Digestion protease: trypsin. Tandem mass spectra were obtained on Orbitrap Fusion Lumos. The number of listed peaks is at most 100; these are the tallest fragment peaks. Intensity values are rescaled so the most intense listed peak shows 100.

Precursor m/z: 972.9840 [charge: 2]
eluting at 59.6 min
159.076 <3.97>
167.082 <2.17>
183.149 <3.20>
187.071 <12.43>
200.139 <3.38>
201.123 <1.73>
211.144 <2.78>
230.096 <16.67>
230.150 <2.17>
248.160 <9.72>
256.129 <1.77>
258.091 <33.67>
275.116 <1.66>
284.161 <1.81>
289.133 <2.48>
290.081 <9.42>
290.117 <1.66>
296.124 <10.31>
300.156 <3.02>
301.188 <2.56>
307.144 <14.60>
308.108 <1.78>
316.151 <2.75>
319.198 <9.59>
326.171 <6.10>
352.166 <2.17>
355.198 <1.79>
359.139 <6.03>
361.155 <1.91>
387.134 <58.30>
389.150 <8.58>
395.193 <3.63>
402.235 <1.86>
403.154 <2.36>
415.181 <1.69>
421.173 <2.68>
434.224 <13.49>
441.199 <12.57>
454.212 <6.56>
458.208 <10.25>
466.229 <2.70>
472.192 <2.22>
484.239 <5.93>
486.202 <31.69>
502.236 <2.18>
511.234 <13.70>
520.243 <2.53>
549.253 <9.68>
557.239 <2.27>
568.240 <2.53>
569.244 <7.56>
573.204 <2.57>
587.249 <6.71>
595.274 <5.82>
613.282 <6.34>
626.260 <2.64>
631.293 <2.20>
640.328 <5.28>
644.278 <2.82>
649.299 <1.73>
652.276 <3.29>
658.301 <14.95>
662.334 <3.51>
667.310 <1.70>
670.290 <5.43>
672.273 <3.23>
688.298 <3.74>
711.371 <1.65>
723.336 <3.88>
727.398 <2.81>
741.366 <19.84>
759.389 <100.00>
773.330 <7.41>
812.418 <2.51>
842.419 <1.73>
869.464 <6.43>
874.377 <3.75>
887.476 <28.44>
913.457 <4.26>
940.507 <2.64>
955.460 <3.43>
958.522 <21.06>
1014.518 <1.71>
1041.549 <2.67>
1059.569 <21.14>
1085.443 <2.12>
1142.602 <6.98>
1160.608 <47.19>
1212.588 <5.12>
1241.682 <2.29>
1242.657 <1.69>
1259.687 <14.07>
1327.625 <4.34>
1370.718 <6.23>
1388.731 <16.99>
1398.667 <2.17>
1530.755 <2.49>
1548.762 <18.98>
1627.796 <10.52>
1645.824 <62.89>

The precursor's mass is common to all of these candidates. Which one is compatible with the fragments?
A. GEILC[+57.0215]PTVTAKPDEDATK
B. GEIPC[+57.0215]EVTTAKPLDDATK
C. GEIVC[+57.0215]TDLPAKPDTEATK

B, sequence GEIPC[+57.0215]EVTTAKPLDDATK. Matched b and y ions per candidate: 6 for A, 17 for B and 5 for C.

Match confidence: 0.99
Labelled peaks: 159.076 = a2 | 183.149 = internal-IP-28 | 187.071 = b2 | 200.139 = internal-AK | 201.123 = internal-VT | 211.144 = internal-IP | 230.096 = internal-PC[+57.0215]-28 | 230.150 = y2-18 | 248.160 = y2 | 258.091 = internal-PC[+57.0215] | 290.081 = internal-C[+57.0215]E | 300.156 = b3 | 301.188 = y3-18 | 319.198 = y3 | 326.171 = internal-PLD | 387.134 = internal-PC[+57.0215]E | 389.150 = internal-C[+57.0215]EV | 402.235 = internal-TTAK | 415.181 = internal-LDDA | 434.224 = y4 | 441.199 = internal-PLDD | 486.202 = internal-PC[+57.0215]EV | 549.253 = y5 | 557.239 = b5 | 587.249 = internal-PC[+57.0215]EVT | 613.282 = internal-PLDDAT | 662.334 = y6 | 688.298 = internal-PC[+57.0215]EVTT | 759.389 = y7 | 869.464 = y8-18 | 887.476 = y8 | 940.507 = y9-18 | 958.522 = y9 | 1041.549 = y10-18 | 1059.569 = y10 | 1142.602 = y11-18 | 1160.608 = y11 | 1241.682 = y12-18 | 1242.657 = y12-17 | 1259.687 = y12 | 1370.718 = y13-18 | 1388.731 = y13 | 1530.755 = y14-18 | 1548.762 = y14 | 1627.796 = y15-18 | 1645.824 = y15